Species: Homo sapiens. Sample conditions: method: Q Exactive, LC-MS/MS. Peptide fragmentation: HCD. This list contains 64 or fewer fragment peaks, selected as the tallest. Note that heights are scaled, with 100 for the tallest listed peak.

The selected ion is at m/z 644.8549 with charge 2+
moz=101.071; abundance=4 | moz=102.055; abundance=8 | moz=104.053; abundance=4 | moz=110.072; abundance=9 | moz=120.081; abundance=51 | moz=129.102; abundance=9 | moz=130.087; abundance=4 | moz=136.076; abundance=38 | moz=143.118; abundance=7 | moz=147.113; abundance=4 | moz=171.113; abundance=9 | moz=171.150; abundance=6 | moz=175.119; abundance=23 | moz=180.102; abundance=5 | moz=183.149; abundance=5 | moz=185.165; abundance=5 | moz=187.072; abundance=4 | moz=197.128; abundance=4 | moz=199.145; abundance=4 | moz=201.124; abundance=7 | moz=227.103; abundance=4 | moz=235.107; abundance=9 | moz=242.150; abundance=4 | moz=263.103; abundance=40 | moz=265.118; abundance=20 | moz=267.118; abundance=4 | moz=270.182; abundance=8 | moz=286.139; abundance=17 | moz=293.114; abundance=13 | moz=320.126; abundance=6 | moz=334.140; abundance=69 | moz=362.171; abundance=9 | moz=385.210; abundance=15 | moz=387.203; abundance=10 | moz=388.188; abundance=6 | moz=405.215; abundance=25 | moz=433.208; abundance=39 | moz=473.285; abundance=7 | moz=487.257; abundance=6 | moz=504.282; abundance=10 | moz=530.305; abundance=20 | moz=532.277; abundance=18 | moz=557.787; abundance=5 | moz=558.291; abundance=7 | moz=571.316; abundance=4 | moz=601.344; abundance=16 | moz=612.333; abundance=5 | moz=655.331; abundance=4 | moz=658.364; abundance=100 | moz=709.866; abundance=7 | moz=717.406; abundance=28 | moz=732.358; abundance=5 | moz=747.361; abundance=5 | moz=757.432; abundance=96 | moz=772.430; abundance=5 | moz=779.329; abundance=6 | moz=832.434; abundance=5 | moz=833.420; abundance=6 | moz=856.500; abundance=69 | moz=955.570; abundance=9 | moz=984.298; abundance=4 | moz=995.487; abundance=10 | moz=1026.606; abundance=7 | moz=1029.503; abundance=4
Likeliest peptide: FDAVVVGAGGAGLR 0.99
Formula: C57H93N17O17
Share of listed intensity explained: 71%
Cleavages seen: 10 of 13
Neutral mass: 1287.695 Da
Residues whose order the peaks leave open: G10-L13
Fragment annotation:
- 175.119: y1
- 473.285: y5
- 530.305: y6
- 601.344: y7
- 658.364: y8
- 757.432: y9
- 856.500: y10
- 955.570: y11
- 1026.606: y12
- 571.316: y13²⁺
- 263.103: b2
- 334.140: b3
- 433.208: b4
- 532.277: b5
- 235.107: a2
- 405.215: a4
- 504.282: a5
- 143.118: AV-CO internal
- 171.113: AV internal
- 171.150: VV-CO internal
- 187.072: DA internal
- 199.145: VV internal
- 242.150: AGL internal
- 270.182: AVV internal
- 286.139: DAV internal
- 385.210: DAVV internal
- 120.081: immonium F